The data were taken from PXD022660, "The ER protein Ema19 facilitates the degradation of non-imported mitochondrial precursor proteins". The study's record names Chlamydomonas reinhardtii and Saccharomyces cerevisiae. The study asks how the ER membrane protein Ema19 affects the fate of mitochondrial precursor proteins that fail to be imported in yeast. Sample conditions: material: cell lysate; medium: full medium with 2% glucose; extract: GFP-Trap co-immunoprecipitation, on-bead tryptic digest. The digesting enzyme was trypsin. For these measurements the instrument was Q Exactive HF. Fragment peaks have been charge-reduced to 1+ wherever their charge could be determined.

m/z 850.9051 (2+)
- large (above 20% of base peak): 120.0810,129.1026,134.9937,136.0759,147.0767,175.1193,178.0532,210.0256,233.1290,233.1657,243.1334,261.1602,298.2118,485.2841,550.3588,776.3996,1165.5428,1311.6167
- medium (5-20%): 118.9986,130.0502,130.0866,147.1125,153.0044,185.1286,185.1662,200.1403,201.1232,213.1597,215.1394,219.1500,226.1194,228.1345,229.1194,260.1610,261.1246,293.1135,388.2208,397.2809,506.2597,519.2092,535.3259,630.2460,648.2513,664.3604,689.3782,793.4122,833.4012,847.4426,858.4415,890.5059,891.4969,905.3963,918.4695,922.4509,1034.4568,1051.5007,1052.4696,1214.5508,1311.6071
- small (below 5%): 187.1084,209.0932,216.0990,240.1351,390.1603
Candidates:
#1 FIEPYEEEEKFLQ (confidence 0.99)
Molecular formula: C80H113N15O26; Calculated monoisotopic mass: 1699.7981 Da; Protein match: Serine palmitoyltransferase 1 (LCB1, P25045); Taxon: Saccharomyces cerevisiae; Neutral mass: 1699.796 Da
Interpreted peaks: 147.0767 [y1], 260.1610 [y2], 535.3259 [y4], 664.3604 [y5], 793.4122 [y6], 922.4509 [y7], 1051.5007 [y8], 1214.5508 [y9], 1311.6071 [y10], 261.1602 [b2], 130.0502 [y1-NH3], 243.1334 [y2-NH3], 1034.4568 [y8-NH3], 233.1657 [a2], 519.2092 [int(EPYE)], 648.2513 [int(PYEEE)], 120.0810 [immonium F], 136.0759 [immonium Y]